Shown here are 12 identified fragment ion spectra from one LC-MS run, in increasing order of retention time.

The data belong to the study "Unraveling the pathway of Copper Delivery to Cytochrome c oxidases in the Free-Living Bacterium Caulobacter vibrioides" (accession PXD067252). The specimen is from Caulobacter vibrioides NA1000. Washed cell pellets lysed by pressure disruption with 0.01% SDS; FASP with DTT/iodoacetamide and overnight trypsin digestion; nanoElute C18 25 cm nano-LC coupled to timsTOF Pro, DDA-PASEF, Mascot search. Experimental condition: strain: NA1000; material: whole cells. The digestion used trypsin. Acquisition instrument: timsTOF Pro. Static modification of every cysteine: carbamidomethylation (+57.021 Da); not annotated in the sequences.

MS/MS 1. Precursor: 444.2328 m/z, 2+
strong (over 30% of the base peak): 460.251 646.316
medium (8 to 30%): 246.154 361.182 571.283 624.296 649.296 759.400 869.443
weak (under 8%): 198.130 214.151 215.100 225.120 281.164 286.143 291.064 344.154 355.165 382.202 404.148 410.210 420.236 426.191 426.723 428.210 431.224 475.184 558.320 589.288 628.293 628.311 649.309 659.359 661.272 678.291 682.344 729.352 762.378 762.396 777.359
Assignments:
  646.316 y6+
  460.251 y4+
  246.154 y2+
  759.400 y7+
  361.182 y3+
  624.296 b6-H2O+
  571.283 y5-H2O+
  589.288 y5+
  410.210 b4-H2O+
  344.154 y3-NH3+
  628.311 y6-H2O+
  225.120 b2-NH3+
  214.151 a2+
  286.143 y5-H2O++
  428.210 b4+
  281.164 b3-H2O+
  215.100 internal VD
Candidates, best first:
- QIGEVDAR	very strong, 99%
Formula: C36H62N12O14
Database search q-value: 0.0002
Organism: Caulobacter vibrioides

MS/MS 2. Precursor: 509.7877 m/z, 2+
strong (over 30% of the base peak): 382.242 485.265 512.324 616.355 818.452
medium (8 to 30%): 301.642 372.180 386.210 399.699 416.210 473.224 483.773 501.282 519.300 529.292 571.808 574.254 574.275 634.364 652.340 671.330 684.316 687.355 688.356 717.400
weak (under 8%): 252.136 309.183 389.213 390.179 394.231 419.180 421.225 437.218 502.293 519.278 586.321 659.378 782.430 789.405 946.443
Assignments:
  616.355 y5+
  818.452 y7+
  382.242 y3+
  519.300 y4+
  717.400 y6+
  473.224 internal TPHH
Candidates, best first:
- TVTTPHHLL	very strong, 99%
Formula: C46H75N13O13
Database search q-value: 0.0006
Organism: Caulobacter vibrioides

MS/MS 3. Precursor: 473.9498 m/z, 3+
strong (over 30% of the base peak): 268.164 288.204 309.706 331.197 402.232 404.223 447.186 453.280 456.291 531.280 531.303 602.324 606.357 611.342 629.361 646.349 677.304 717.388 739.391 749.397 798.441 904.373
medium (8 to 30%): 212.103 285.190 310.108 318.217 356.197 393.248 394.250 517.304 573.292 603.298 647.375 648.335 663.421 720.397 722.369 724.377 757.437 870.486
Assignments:
  331.197 y3+
  402.232 y4+
  453.280 b5+
  611.342 y6-H2O+
  629.361 y6+
  268.164 internal PLG
  606.357 internal PLGPIQ
  663.421 b7+
Candidates, best first:
- GKPLGPIQQVAPSK	strong, 90%
Formula: C64H110N18O18
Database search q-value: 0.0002
Organism: Caulobacter vibrioides

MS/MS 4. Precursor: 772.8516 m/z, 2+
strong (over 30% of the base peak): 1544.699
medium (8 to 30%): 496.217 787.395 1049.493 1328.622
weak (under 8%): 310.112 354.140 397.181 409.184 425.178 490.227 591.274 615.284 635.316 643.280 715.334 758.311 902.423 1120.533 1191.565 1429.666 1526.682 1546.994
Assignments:
  1544.699 prec+
  787.395 y7+
  1328.622 y12+
  496.217 b5+
  1049.493 y9+
  1120.533 y10+
  425.178 b4+
  902.423 y8+
  354.140 b3+
  758.311 b7+
  1191.565 y11+
  643.280 b6+
  591.274 y5+
  1429.666 y13+
  397.181 a4+
  490.227 y4+
  715.334 y13++
Candidates, best first:
- DTHAAFDPVTEADR	very strong, 99%
Formula: C65H97N19O25
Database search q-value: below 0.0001
Organism: Caulobacter vibrioides

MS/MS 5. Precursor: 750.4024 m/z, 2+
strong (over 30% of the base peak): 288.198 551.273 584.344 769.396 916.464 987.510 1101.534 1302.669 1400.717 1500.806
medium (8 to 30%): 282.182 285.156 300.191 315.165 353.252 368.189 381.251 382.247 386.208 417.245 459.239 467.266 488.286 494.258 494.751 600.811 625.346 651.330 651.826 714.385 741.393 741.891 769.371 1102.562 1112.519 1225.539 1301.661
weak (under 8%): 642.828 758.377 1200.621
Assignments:
  769.396 y7+
  1101.534 y10+
  1400.717 y13+
  551.273 y10++
  987.510 y9+
  916.464 y8+
  288.198 y2+
  584.344 b6+
  300.191 b3+
  282.182 b3-H2O+
  600.811 y11++
  381.251 b4-H2O+
  741.891 prec-NH3++
  1301.661 y12+
  625.346 y5+
  285.156 internal VNA
  651.330 y12++
  494.258 y9++
  741.393 prec-H2O++
  488.286 y4+
  417.245 y3+
  315.165 internal TVN
  714.385 b7-NH3+
  642.828 y12-NH3++
  1200.621 y11+
Candidates, best first:
- VVTVNAFGSHAELR	very strong, 99%
Formula: C66H106N20O20
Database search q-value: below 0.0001
Organism: Caulobacter vibrioides

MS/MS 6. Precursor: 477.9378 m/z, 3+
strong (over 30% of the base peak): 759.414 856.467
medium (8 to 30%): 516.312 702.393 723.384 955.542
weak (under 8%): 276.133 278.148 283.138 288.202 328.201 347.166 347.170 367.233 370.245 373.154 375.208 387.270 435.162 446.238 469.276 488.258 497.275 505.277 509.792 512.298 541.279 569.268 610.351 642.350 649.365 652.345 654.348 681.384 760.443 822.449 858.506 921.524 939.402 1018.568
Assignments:
  723.384 y6+
  1018.568 y9+
  610.351 b6+
  921.524 y8+
  505.277 y4+
  822.449 y7+
  652.345 y5+
  509.792 y9++
  278.148 y2+
Candidates, best first:
- LDGKPVVAFQVMK	strong, 90%
Formula: C66H110N16O17S
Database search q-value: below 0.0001
Organism: Caulobacter vibrioides
Likely interfering peptide: VPGWEVIR/2 at m/z 478.27, with y2+ 288.202, y3+ 387.270, y4+ 516.312, b5+ 569.268, y5+ 702.393, y6+ 759.414, y7+ 856.467

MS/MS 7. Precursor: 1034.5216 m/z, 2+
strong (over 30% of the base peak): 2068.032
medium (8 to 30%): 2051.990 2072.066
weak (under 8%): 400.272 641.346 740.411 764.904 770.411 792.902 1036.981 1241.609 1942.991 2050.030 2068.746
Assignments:
  2068.032 prec+
  770.411 y7+
  641.346 b6+
  400.272 y3+
  740.411 b7+
  1241.609 y11+
Candidates, best first:
- ELLEGVVSPENMPTGDRPK	strong, 90%
Formula: C88H146N24O31S
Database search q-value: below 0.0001
Organism: Caulobacter vibrioides

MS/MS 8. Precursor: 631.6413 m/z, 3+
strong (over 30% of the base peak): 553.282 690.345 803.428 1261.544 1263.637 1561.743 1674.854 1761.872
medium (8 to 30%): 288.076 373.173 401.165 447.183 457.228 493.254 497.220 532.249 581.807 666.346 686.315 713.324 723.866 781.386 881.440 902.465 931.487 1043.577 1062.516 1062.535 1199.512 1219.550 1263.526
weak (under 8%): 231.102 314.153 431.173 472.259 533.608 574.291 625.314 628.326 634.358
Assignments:
  553.282 y5+
  1561.743 y14+
  1761.872 y16+
  690.345 y6+
  1674.854 y15+
  803.428 y7+
  666.346 y12++
  1062.535 y9+
  781.386 y14++
  881.440 y16++
  931.487 y8+
  723.866 y13++
  447.183 b4+
  401.165 internal LDDG
  314.153 b3-H2O+
  472.259 internal LVMQ
Candidates, best first:
- MSLDDGLVMQIHPGSHR	very strong, 99%
Formula: C79H129N25O25S2
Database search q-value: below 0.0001
Organism: Caulobacter vibrioides

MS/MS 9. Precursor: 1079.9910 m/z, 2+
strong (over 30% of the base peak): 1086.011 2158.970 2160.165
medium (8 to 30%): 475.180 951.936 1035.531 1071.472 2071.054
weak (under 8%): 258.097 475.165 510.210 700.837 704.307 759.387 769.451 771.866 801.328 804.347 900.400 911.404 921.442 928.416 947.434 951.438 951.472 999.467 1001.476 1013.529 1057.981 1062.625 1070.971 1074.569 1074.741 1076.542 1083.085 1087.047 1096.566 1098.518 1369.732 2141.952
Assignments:
  2158.970 prec+
  951.936 y16++ isotope
  1071.472 prec-NH3++
  951.438 y16++
  801.328 y6+
  900.400 y7+
  999.467 y8+
  928.416 b16++
  1070.971 prec-H2O++
  1098.518 y9+
  771.866 y13++
Candidates, best first:
- EQPFDDVETVVVDNMHER	strong, 90%
Formula: C91H139N25O34S
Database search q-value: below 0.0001
Organism: Caulobacter vibrioides

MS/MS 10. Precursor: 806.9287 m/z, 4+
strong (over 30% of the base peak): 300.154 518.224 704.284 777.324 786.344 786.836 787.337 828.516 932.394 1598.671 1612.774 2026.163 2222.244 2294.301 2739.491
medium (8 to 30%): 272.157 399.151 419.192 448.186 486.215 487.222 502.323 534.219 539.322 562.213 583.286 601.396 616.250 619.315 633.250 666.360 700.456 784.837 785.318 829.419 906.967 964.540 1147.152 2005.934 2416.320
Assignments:
  2222.244 y22+
  2026.163 y20+
  300.154 b3+
  932.394 b9+
  2739.491 y27+
  828.516 y8+
  518.224 internal PEGYA
  272.157 a3+
  601.396 y5+
  700.456 y6+
  399.151 internal DPEG
  502.323 y4+
  486.215 b5+
  1147.152 y23++
Candidates, best first:
- DALADPEGYAPVVDKPGPPPPQNAGAVVELLK	strong, 90%
Formula: C146H230N36O46
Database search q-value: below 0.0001
Organism: Caulobacter vibrioides

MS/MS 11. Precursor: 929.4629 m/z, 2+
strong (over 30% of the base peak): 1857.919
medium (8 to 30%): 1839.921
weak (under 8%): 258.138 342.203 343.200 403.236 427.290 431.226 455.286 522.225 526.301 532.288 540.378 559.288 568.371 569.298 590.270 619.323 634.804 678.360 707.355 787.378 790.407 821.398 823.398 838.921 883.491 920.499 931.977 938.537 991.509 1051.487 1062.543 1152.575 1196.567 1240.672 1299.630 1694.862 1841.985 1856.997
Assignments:
  1857.919 prec+
  1694.862 y16+
  1152.575 y11+
  1196.567 b11+
  559.288 b5+
  431.226 b4+
  1299.630 y12+
  838.921 y16-H2O++
  790.407 y8+
  1051.487 b9-NH3+
Candidates, best first:
- YPGIQFSQFAGAEMLAK	strong, 90%
Formula: C86H128N20O24S
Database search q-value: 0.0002
Organism: Caulobacter vibrioides

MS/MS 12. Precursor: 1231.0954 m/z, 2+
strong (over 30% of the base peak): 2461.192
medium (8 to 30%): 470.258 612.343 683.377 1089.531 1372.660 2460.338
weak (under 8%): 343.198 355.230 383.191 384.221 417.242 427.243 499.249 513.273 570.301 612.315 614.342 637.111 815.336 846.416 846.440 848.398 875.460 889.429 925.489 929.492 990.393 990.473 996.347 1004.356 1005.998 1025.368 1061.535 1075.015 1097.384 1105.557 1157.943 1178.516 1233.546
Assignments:
  2461.192 prec+
  683.377 b8+
  1089.531 b11+
  612.343 b7+
  1372.660 y12+
  470.258 b5+
  846.440 b9+
  1061.535 a11+
  417.242 y3+
  889.429 y7+
  383.191 internal PDGL
  990.473 y8+
Candidates, best first:
- LDAAVAAAYGWPDGLTDDEILER	strong, 90%
Formula: C109H165N27O38
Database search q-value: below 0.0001
Organism: Caulobacter vibrioides